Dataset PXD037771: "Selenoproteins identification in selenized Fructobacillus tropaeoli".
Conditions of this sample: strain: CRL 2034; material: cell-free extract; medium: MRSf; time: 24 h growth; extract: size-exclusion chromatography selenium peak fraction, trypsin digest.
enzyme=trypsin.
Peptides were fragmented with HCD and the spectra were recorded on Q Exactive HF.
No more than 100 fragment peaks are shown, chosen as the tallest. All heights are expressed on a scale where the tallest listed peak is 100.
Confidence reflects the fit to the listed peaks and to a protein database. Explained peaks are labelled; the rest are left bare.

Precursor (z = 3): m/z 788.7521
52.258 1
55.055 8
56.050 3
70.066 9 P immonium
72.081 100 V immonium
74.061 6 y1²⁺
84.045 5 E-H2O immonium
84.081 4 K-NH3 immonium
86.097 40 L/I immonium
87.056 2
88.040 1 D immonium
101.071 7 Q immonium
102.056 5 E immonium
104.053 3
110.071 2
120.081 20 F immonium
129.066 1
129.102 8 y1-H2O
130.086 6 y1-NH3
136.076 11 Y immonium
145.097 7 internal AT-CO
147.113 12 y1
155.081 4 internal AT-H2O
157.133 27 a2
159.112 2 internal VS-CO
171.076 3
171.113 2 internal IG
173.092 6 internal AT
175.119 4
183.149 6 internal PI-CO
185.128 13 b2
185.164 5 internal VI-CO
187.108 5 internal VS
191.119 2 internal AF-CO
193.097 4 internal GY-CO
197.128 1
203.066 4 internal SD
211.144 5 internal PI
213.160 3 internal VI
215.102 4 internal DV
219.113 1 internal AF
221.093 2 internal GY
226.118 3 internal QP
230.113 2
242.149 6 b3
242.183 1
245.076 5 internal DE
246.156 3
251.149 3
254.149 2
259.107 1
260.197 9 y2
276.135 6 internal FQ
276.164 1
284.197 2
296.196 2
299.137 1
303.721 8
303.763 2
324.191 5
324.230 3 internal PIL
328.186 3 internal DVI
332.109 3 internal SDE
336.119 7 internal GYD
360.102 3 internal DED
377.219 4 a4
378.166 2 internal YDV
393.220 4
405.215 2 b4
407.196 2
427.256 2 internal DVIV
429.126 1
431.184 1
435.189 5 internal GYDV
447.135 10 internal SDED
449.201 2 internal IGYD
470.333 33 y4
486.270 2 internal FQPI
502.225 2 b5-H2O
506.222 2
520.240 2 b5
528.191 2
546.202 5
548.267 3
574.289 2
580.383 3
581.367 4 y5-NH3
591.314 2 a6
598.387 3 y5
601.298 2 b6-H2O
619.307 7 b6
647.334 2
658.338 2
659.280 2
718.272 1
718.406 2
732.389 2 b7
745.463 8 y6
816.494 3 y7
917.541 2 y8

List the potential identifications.
AIGYDVIVSDEDVATAFQPILK [99%]

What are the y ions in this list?
y1, y2, y4, y5, y6, y7 and y8.

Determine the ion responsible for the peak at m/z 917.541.
You are looking at y8 at m/z 917.541, which corresponds to the last 8 residues (TAFQPILK), charge 1+.